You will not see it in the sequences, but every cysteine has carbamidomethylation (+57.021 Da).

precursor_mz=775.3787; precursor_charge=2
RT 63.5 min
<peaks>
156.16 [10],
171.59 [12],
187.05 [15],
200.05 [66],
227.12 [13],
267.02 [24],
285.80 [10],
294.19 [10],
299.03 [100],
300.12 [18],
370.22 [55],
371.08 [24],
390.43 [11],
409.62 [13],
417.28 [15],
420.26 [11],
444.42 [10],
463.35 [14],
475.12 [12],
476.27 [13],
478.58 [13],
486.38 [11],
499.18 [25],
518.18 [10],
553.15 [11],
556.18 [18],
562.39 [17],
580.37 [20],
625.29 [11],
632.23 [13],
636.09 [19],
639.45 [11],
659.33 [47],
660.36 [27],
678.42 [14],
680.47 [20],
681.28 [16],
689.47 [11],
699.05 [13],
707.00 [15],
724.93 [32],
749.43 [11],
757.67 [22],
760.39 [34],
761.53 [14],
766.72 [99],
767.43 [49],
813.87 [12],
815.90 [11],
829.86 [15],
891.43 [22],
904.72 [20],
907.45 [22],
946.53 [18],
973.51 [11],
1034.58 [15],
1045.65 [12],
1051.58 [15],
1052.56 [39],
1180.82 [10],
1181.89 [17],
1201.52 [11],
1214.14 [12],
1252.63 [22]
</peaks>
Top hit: (carb)-GVVAEGSFTPSADAAK - 0.90
Modified residues: carbamylation on the N-terminus; Formula: C66H104N18O25; Precursor error: +0.5 ppm; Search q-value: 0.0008; Stretches of unproven order: G1-V2, A12-K16
Matched peaks:
200.05: b2
299.03: b3
370.22: b4
475.12: y5
499.18: b5
556.18: b6
562.39: y6
625.29: b7-H2O
659.33: y7
660.36: y7 isotope
760.39: y8
761.53: y8 isotope
766.72: precursor-H2O++
891.43: b9
907.45: y9
1051.58: y11

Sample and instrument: Source organism: Methylorubrum extorquens PA1. The sample: strain: PA1; material: bacterial cells; setting: in planta (Arabidopsis thaliana phyllosphere). The digestion used trypsin. Precursors were fragmented using HCD; instrument: Orbitrap Fusion. Fragment masses are of low resolution, good to about 0.5 m/z.